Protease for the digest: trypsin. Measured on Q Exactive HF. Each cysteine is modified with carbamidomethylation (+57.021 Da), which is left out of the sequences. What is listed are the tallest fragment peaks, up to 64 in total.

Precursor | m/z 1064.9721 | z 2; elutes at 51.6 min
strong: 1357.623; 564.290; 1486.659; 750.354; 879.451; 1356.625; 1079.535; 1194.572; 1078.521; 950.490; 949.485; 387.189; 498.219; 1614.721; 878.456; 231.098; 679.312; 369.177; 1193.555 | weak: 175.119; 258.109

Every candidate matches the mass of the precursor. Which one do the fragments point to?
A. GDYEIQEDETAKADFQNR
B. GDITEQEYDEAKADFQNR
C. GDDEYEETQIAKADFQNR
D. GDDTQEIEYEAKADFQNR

Candidate B, GDITEQEYDEAKADFQNR. Matched ions (b and y): 6 for A, 10 for B, 6 for C and 7 for D.

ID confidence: 0.99
Interpreted peaks: 175.119 y1, 564.290 y4, 679.312 y5, 750.354 y6, 878.456 y7, 949.485 y8, 1078.521 y9, 1193.555 y10, 1356.625 y11, 387.189 b4, 369.177 b4-H2O, 498.219 b5-H2O, 231.098 int. TE, 258.109 int. EQ, 950.490 y8 isotope, 1357.623 y11 isotope